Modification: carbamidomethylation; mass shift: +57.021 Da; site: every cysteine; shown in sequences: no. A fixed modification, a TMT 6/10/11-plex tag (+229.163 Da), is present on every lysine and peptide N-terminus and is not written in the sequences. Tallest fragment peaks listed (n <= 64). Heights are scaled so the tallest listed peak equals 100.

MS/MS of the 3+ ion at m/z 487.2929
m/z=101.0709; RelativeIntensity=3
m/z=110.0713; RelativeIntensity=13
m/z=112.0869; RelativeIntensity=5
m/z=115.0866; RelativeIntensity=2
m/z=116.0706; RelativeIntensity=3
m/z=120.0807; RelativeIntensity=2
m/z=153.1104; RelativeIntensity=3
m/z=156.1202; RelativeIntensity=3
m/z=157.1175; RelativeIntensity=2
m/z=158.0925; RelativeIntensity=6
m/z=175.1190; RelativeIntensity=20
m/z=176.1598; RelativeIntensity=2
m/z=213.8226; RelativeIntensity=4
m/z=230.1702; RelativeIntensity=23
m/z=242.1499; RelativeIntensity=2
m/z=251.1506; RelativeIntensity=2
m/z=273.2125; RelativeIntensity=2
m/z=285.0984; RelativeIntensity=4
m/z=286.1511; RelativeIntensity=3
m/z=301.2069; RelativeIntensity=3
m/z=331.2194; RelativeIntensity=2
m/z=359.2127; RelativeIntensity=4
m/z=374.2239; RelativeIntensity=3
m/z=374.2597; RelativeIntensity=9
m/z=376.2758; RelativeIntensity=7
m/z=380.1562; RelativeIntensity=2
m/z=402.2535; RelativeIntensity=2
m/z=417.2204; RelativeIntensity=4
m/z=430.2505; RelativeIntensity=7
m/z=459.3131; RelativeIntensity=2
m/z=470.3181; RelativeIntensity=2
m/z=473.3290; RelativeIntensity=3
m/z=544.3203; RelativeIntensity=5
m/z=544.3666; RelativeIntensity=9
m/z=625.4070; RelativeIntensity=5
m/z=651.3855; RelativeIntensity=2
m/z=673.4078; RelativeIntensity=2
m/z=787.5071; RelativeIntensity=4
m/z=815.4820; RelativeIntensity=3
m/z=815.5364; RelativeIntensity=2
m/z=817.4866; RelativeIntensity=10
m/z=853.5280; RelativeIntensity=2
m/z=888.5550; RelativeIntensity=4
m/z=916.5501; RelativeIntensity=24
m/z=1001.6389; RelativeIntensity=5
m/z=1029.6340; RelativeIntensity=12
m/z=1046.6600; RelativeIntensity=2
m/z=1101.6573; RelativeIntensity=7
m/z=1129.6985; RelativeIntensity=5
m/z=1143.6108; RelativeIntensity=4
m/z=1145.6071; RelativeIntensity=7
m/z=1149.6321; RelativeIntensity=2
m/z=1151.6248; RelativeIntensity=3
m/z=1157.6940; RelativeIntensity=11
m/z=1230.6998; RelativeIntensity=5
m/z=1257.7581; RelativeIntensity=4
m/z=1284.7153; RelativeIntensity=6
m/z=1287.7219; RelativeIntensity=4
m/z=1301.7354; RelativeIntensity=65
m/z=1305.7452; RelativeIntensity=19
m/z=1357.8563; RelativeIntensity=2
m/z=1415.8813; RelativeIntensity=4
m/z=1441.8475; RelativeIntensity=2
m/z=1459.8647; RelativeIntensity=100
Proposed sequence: EAKELQQR
Est. probability: 99%
Mods: only the fixed ones
Formula: C57[13C]8H112N16[15N]2O19
Precursor mass error: +0.6 ppm
Bond coverage: 7 of 7
Protein: Plectin (PLEC, Q15149)
Residues: 1526-1533
Neutral mass: 1458.857 Da
Order not shown by the fragments: none
Peak annotations: immonium Q at 101.0709, immonium R-NH3 at 112.0869, y1-NH3 at 158.0925, y1 at 175.1190, tag ion at 230.1702, y2-NH3 at 286.1511, a1 at 331.2194, b1 at 359.2127, a2 at 402.2535, b2 at 430.2505, y4 at 544.3203, b3 at 787.5071, a4 at 888.5550, b4 at 916.5501, a5 at 1001.6389, b5 at 1029.6340, y7 at 1101.6573, a6 at 1129.6985, b6 at 1157.6940, p at 1459.8647

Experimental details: The biological source of the sample is Homo sapiens. Sample details: material: esophageal biopsy; multiplexed: Barrett's esophagus, paired adjacent normal and non-Barrett's control biopsies. Cleaved with trypsin. Data were collected on Q Exactive HF-X. Peaks come from MaxQuant's processed lists, in which most multiply charged fragments are given as 1+.